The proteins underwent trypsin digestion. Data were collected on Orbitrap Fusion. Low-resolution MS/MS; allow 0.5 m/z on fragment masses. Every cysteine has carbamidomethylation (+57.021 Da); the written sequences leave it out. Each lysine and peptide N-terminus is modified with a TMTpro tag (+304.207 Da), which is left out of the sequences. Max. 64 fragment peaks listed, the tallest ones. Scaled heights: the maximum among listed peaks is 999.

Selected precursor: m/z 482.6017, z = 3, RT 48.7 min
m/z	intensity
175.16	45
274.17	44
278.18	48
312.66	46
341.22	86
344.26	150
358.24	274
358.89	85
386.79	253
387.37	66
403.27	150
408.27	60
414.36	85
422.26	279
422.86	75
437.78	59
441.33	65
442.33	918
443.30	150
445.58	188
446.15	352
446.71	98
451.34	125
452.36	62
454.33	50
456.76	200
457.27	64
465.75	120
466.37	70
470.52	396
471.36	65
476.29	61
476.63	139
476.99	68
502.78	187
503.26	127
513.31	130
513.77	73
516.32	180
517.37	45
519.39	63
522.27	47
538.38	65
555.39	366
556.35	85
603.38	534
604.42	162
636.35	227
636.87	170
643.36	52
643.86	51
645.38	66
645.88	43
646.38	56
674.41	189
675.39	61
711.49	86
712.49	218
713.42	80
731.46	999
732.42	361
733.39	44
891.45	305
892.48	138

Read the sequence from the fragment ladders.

The neutral mass of the precursor (m/z 482.6017, 3+) is 1444.783 Da.

y ladder, read from the C-terminal end, beginning with water plus a proton (19.018):
y1 175.16: +156.14 = R
y3 403.27: +228.11 = a gap that fits D + L/I, or E + V, or M + P, or N + N (order open)
y4 516.32: +113.05 = L/I
y5 603.38: +87.06 = S
y6 674.41: +71.03 = A
y7 731.46: +57.05 = G
y8 891.45: +159.99 = C(+57.02)
Difference between MH+ and the last y ion: 554.34 = a gap that fits H + L/I, or S + Y, after taking off the terminal +304.21 (order open)

The b ions, taken from the N-terminus, build up from a proton (1.007):
b1 442.33: +441.32 = H with the terminal +304.21
b2 555.39: +113.06 = L/I

The steps fix HLCGASL[228.11]R, where a mass stands for residues that they leave open. L stands for leucine or isoleucine, which have the same mass.

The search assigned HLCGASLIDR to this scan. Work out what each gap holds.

228.11 Da is ID, whose residues add up to 228.111.
Whole peptide: calculated 1444.778 Da, measured 1444.783.

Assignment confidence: near certain
What each peak is: y1 175.16, y3 403.27, y4 516.32, y5 603.38, y6 674.41, y7 731.46, y8 891.45, y8++ 446.15, y9++ 502.78, b1 442.33, b2 555.39, b2++ 278.18, b3++ 358.24, b4++ 386.79, b5++ 422.26, b6++ 465.75, b7++ 522.27, b9++ 636.35, b6-H2O++ 456.76, b7-H2O++ 513.31, a1 414.36, prec-H2O+++ 476.63, b1 isotope 443.30, y4 isotope 517.37, b2 isotope 556.35, y5 isotope 604.42, y6 isotope 675.39, y7 isotope 732.42, y8 isotope 892.48